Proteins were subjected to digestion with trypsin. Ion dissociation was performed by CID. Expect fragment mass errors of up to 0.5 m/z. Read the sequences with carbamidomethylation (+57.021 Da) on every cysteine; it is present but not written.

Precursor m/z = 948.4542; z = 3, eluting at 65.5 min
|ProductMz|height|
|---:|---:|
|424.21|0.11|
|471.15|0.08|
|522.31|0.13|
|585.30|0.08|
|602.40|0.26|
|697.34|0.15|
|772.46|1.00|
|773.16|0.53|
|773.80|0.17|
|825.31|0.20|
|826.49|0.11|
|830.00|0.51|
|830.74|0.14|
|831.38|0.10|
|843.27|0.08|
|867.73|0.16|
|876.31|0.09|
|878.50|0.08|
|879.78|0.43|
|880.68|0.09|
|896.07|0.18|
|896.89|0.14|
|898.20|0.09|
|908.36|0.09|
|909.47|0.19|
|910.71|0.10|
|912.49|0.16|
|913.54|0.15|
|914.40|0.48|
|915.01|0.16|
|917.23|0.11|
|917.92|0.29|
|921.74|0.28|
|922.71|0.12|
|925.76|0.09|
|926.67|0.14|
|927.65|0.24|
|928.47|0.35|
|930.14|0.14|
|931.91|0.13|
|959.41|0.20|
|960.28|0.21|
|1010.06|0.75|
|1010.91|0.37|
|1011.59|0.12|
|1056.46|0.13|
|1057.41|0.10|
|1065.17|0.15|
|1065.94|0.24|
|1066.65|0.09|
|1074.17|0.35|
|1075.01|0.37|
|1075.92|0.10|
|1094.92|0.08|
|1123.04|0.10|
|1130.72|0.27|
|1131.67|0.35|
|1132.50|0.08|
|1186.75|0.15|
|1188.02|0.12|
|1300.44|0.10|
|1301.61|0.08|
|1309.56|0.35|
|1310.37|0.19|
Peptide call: ILDELLQTCVDPQDCPVCEVAGRR
Confidence: secure, 99%
Calculated mass: 2842.3412 Da
Error: -0.1 ppm
Share of listed intensity explained: 39%
Bonds covered: 11 of 23
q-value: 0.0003
Neutral mass: 2842.341 Da
Order not shown by the fragments: D3-E4, P12-D14, P16-R24
Ion assignments:
y9++ 522.31
y10++ 602.40
y13++ 772.46
y14++ 830.00
y15++ 879.78
y16++ 959.41
y17++ 1010.06
y18++ 1074.17
y19++ 1130.72
y22++ 1309.56
b4 471.15
b6 697.34
b7 825.31
b8 926.67
b8-NH3 909.47
b7 M+1 826.49